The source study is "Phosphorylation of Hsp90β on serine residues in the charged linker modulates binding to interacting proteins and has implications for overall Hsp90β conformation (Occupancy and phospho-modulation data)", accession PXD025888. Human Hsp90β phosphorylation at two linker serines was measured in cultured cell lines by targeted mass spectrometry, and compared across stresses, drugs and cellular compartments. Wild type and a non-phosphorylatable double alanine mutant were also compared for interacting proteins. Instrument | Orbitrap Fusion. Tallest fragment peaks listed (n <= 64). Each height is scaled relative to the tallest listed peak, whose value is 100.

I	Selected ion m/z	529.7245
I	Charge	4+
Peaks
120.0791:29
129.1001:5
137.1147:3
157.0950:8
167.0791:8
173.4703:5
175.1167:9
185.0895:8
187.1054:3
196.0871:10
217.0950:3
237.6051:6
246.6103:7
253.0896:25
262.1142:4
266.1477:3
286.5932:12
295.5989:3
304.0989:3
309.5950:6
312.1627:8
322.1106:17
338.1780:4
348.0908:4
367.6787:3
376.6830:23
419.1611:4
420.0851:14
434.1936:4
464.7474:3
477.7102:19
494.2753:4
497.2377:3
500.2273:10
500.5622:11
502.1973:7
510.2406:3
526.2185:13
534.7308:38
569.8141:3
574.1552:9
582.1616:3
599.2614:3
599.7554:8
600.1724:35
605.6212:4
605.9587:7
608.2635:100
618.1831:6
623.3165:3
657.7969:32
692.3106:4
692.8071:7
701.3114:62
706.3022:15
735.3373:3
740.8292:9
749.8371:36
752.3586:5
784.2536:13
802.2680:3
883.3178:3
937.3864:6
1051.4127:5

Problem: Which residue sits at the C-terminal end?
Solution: It is arginine (R).

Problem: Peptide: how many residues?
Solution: Peptide length = 17 residues.

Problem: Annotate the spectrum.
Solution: {"175.1167": "y1", "338.1780": "y2", "494.2753": "y3", "623.3165": "y4", "312.1627": "y4^2", "752.3586": "y5", "376.6830": "y5^2", "434.1936": "y6^2", "477.7102": "y7^2", "534.7308": "y8^2", "608.2635": "y9^2", "657.7969": "y10^2", "701.3114": "y11^2", "749.8371": "y12^2", "500.2273": "y12^3", "253.0896": "b2", "420.0851": "b3", "618.1831": "b5", "309.5950": "b5^2", "802.2680": "b7", "735.3373": "y5-17", "367.6787": "y5-18^2", "937.3864": "y7-17", "526.2185": "y8-17^2", "599.2614": "y9-18^2", "599.7554": "y9-17^2", "692.3106": "y11-18^2", "740.8292": "y12-18^2", "322.1106": "b3-98", "419.1611": "b4-98", "600.1724": "b5-18", "784.2536": "b7-18", "883.3178": "b8-18", "157.0950": "PS-28 internal", "167.0791": "PS-18 internal", "185.0895": "PS internal", "187.1054": "SV internal", "262.1142": "FN internal", "120.0791": "imm. F", "500.5622": "y12^3 isotope", "692.8071": "y11-18^2 isotope"}

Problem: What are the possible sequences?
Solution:
1) DHS[+79.9663]PTPSVFNSDEERYR, 99%